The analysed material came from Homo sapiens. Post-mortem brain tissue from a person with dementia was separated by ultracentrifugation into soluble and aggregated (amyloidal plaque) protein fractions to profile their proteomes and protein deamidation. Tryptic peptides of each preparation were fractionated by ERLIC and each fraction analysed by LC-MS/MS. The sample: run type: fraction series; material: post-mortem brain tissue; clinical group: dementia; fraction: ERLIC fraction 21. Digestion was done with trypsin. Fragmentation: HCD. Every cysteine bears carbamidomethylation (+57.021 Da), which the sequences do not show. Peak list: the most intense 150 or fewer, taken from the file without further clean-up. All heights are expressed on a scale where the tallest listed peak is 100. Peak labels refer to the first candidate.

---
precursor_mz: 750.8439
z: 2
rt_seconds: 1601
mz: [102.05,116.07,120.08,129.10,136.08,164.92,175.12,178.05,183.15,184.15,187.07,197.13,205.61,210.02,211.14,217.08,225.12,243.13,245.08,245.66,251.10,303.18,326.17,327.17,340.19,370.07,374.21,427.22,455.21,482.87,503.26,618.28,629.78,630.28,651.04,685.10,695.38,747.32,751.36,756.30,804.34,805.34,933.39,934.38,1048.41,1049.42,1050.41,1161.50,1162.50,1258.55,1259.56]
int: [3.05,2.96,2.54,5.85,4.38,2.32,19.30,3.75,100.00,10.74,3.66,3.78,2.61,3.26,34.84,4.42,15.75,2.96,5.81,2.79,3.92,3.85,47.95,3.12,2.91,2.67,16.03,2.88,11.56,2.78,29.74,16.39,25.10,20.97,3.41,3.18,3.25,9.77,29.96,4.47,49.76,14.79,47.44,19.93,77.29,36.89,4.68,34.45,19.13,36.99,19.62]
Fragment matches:
y1 175.12
y2 303.18
y3 374.21
y4 503.26
y5 618.28
y6 747.32
y7 804.34
y8 933.39
y9 1048.41
y10 1161.50
y11 1258.55
y11²⁺ 629.78
b2 243.13
b3 340.19
b2-H2O 225.12
a1 102.05
internal IP-CO 183.15
internal EG 187.07
internal IP 211.14
internal DE-CO 217.08
internal DE 245.08
internal PLD 326.17
internal PLDE 455.21
internal IP-CO 13C 184.15
internal PLD 13C 327.17
y11²⁺ 13C 630.28
y7 13C 805.34
y9 13C 1049.42
y9 13C2 1050.41
y10 13C 1162.50
y11 13C 1259.56
Ranking:
* [+42.0106]-SIPLDEGEDEAQR, probability 0.99
Molecular formula: C61H97N17O27
Theoretical neutral mass: 1499.6740 Da
Mass error: -0.5 ppm
Organism: Homo sapiens
Residues whose order the peaks leave open: S1-I2